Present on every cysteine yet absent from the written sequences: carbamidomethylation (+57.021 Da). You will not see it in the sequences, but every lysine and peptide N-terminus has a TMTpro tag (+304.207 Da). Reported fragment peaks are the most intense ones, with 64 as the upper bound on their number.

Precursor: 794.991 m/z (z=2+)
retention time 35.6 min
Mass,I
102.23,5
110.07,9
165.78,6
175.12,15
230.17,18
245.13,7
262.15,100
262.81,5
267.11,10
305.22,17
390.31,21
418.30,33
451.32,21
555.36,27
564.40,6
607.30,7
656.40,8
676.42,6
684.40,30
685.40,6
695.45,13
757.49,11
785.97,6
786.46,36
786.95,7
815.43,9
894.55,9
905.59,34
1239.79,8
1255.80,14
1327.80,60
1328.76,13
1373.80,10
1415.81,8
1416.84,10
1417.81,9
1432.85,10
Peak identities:
- y1 +K, 451.32
- y2 +L, 564.40
- y3 +M, 695.45
- y5 +PI, 905.59
- b1 +I, 418.30
- b2 +H, 555.36
- b3 +E, 684.40
- b5 +PI, 894.55
- a1, 390.31
- a3, 656.40
- Imm-H, 110.07
- tag ion, 305.22
Leading candidate: IHEPIMLK, 99%
PTMs: only the fixed ones | Matched intensity: 37% | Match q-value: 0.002 | Organism: Mus musculus | Neutral mass: 1587.967 Da

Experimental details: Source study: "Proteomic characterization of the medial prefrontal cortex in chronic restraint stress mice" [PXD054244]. The specimen is from Mus musculus. Proteolysis: trypsin. Instrument used: Orbitrap Fusion Lumos.